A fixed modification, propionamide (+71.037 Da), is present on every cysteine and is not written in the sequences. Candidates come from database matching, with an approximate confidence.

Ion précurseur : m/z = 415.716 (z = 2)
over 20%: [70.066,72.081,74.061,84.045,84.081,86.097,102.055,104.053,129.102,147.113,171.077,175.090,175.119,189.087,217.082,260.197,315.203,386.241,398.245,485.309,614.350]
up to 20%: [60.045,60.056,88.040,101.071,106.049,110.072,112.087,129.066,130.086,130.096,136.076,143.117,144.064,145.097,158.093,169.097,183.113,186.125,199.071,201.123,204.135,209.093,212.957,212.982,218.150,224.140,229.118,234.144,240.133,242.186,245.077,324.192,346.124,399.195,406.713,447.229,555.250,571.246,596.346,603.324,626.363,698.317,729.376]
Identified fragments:
y1 +K	147.113
y2 +A	218.150
y3 +P	315.203
y4 +A	386.241
y5 +V	485.309
y6 +E	614.350
y7 +D	729.376
b2 +TD	217.082
b3 +E	346.124
y1-H2O	129.102
y1-NH3	130.086
y2-NH3	201.123
y6-H2O	596.346
b2-H2O	199.071
a1	74.061
a2	189.087
p-H2O++	406.713
int AP	169.097
int EV	229.118
int APA	240.133
int DE	245.077
P immonium	70.066
V immonium	72.081
E-H2O immonium	84.045
K-NH3 immonium	84.081
D immonium	88.040
E immonium	102.055
Best match: TDEVAPAK
How sure: very strong
Modified residues: none; Molecular formula: C35H59N9O14; Share of listed intensity explained: 62%; Residues the ladder does not order: none

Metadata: The sample analysed here came from Bos taurus. The enzyme used for digestion was trypsin. Measurements were performed with Q Exactive HF as the instrument.